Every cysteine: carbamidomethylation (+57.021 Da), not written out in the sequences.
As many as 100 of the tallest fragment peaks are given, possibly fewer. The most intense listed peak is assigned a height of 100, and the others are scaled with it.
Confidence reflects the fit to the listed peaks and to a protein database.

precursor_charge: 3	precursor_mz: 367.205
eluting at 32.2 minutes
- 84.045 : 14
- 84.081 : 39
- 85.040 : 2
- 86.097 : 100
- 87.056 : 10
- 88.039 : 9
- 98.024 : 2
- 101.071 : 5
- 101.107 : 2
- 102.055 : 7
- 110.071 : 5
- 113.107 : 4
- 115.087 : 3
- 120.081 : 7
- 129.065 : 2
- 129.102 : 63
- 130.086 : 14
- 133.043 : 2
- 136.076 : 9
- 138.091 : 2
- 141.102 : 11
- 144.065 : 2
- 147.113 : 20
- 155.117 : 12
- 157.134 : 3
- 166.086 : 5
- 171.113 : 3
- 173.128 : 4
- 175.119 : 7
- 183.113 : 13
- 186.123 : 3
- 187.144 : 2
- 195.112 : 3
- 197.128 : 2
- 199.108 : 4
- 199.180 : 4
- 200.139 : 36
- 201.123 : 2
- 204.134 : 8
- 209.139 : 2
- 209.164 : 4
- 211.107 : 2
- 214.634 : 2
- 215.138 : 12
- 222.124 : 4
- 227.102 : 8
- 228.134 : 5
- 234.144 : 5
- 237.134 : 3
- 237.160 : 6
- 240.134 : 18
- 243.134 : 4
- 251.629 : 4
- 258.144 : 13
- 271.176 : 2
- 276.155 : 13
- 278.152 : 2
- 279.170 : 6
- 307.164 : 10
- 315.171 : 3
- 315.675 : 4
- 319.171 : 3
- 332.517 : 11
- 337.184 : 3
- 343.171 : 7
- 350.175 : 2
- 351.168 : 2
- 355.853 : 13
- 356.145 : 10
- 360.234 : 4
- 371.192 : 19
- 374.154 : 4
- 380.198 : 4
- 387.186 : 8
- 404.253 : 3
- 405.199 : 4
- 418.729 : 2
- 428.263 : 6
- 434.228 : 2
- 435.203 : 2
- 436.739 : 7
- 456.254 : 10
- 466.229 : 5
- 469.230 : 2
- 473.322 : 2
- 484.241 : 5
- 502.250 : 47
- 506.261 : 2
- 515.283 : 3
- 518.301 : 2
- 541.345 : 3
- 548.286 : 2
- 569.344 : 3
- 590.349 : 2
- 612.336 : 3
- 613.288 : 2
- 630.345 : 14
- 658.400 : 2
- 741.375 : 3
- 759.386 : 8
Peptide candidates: {"NLLEKPEEK": "confident"}
Monoisotopic mass: 1098.5921 Da; Matched intensity: 64%; Bonds covered: 7 of 8; Protein's organism: Mytilus edulis; Observed mass: 1098.593 Da; Order taken from the database: N1-L2
Annotated peaks:
84.045,Imm-E-H2O
84.081,Imm-K-NH3
86.097,Imm-L/I
87.056,a1
101.107,Imm-K
102.055,Imm-E
129.102,y1-H2O
130.086,y1-NH3
147.113,y1
199.108,internal PE-CO
200.139,a2
211.107,b2-NH3
215.138,internal LE-CO
227.102,internal PE
228.134,b2
243.134,internal LE
251.629,y4^2
258.144,y2-H2O
276.155,y2
307.164,y5-NH3^2
315.675,y5^2
356.145,internal PEE
371.192,y6-H2O^2
380.198,y6^2
387.186,y3-H2O
405.199,y3
436.739,y7^2
484.241,y4-H2O
502.250,y4
612.336,y5-H2O
630.345,y5
741.375,y6-H2O
759.386,y6

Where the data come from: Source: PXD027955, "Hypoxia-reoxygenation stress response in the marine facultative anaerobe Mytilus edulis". Sample species: Mytilus edulis. Sample conditions: material: digestive gland mitochondria; extract: phosphoprotein enrichment; treatment: hypoxia-reoxygenation (10 min anoxia, 15 min reoxygenation). Enzyme used for proteolysis: trypsin. These spectra were measured on Q Exactive.